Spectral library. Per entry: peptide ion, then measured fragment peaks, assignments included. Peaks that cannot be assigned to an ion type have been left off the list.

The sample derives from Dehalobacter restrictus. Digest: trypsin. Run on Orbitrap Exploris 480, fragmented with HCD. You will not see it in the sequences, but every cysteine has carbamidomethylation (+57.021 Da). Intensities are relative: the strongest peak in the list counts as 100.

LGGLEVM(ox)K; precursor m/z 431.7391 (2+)
129.1022: 100 y1-H2O, 130.0863: 58 y1-NH3, 143.1178: 55 a2, 147.1127: 77 y1, 171.1128: 48 b2, 200.1395: 59 a3, 228.1346: 44 b3, 294.1481: 43 y2,
393.2172: 26 y3, 522.2617: 23 y4, 628.3664: 28 y6-CH4SO, 685.3881: 87 y7-CH4SO, 692.3645: 28 y6, 749.3865: 80 y7
Probability correct: 0.99

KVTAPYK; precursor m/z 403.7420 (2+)
129.1022: 100 y1-H2O, 130.0862: 20 y1-NH3, 136.0757: 10 Imm-Y, 141.1022: 1 internal AP-CO, 147.1127: 28 y1, 169.0975: 2 internal AP, 200.1762: 4 a2, 210.1600: 4 b2-H2O,
211.1446: 6 b2-NH3, 228.1715: 4 b2, 233.1290: 14 internal PY-CO, 261.1240: 15 internal PY, 270.1457: 5 internal TAP, 292.1664: 2 y2-H2O, 310.1765: 11 y2, 312.1914: 2 b3-NH3,
332.1601: 2 internal APY, 372.2619: 3 a4, 382.2451: 1 b4-H2O, 383.2290: 9 b4-NH3, 389.2182: 5 y3-H2O, 395.2293: 11 p-NH3++, 400.2553: 13 b4, 407.2289: 85 y3,
433.2101: 2 internal TAPY, 460.2563: 2 y4-H2O, 478.2660: 16 y4, 480.2820: 2 b5-NH3, 497.3110: 3 b5, 561.3054: 1 y5-H2O, 579.3133: 46 y5, 632.3802: 2 a6,
643.3503: 2 b6-NH3, 660.3718: 5 b6, 678.3818: 41 y6
Probability correct: 0.99

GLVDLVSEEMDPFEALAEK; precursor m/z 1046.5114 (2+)
120.0807: 33 Imm-F, 129.1020: 12 y1-H2O, 143.1178: 20 a2, 147.1128: 13 y1, 171.1127: 33 b2, 185.1648: 7 internal LV-CO, 201.1235: 7 internal DL-CO, 213.1602: 8 internal LV,
215.1031: 8 internal VD, 229.1185: 14 internal DL, 258.1451: 7 y2-H2O, 270.1816: 20 b3, 276.1555: 8 y2, 328.1868: 25 internal LVD, 347.1924: 20 y3, 367.1979: 7 b4-H2O,
374.1709: 14 internal PFE, 385.2078: 59 b4, 445.2091: 17 internal PFEA, 460.2756: 23 y4, 470.2973: 37 a5, 480.2806: 9 b5-H2O, 498.2917: 58 b5, 531.3144: 30 y5,
558.2938: 13 internal PFEAL, 569.3658: 10 a6, 597.3594: 12 b6, 629.3278: 7 internal PFEALA, 660.3569: 15 y6, 904.4766: 100 y8, 1019.5064: 21 y9, 1150.5437: 23 y10,
1279.5868: 19 y11, 1408.6250: 16 y12, 1495.6604: 58 y13, 1594.7241: 18 y14
Probability correct: 0.99